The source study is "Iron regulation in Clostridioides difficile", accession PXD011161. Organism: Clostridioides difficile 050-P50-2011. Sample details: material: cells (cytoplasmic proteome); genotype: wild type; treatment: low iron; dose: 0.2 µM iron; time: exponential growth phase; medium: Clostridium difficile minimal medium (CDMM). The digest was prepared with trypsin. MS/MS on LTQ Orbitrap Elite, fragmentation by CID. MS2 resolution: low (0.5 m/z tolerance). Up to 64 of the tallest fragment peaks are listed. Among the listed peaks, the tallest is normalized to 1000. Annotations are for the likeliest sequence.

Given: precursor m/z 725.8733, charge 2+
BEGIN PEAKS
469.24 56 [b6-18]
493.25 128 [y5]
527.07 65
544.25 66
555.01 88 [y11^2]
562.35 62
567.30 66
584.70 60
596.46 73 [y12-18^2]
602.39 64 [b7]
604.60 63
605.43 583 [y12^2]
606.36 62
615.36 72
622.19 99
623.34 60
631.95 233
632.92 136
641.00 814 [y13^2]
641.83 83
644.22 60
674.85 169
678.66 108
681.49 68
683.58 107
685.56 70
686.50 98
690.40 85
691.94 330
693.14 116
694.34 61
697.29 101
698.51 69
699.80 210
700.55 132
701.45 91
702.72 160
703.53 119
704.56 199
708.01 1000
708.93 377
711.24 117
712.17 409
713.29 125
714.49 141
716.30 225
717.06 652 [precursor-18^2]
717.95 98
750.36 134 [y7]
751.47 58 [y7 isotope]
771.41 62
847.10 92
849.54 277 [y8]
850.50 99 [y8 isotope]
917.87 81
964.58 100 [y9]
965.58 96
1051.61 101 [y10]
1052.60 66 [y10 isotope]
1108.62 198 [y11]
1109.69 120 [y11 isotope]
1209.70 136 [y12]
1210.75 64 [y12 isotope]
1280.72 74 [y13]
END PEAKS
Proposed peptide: GIATGSDVKESSTAK
Confidence in the match: 99%
Theoretical neutral mass: 1449.7311 Da
Intensity explained: 38%
Backbone bonds with an ion: 8 of 14
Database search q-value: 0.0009
Order taken from the database: G1-I2, K9-E10, S11-K15